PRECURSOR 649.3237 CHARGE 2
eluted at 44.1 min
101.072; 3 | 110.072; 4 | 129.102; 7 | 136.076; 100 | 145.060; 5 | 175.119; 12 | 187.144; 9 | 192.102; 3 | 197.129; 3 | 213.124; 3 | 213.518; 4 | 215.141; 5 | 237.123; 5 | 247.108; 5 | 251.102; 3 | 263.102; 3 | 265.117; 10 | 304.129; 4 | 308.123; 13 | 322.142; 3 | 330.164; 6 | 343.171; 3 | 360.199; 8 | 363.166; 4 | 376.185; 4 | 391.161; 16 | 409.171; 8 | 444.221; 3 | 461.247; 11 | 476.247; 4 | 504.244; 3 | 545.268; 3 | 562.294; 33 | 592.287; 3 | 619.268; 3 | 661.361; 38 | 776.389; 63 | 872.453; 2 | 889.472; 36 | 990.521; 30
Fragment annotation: 101.072 is immonium Q | 136.076 is immonium Y | 145.060 is b2 | 175.119 is y1 | 187.144 is int(TL-CO) | 197.129 is int(TL-H2O) | 215.141 is int(TL) | 237.123 is int(YT-CO) | 247.108 is int(YT-H2O) | 265.117 is int(YT) | 304.129 is int(GYT-H2O) | 308.123 is b3 | 322.142 is int(GYT) | 330.164 is int(TLD) | 343.171 is y3-NH3 | 360.199 is y3 | 391.161 is b4-H2O | 409.171 is b4 | 444.221 is y4-NH3 | 461.247 is y4 | 504.244 is b5-H2O | 545.268 is y5-NH3 | 562.294 is y5 | 619.268 is b6-H2O | 661.361 is y6 | 776.389 is y7 | 872.453 is y8-NH3 | 889.472 is y8 | 990.521 is y9
Possible peptides:
#1 SGYTLDVTTGQR [99%]
Mods: none
Precursor error: +1.4 ppm
Intensity explained: 91%
Bonds covered: 9 of 11
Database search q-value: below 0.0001
Order taken from the database: S1-G2, G10-Q11

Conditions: The biological material was derived from Dreissena polymorpha. Proteins were cut into peptides with trypsin. Acquisition instrument: Q Exactive.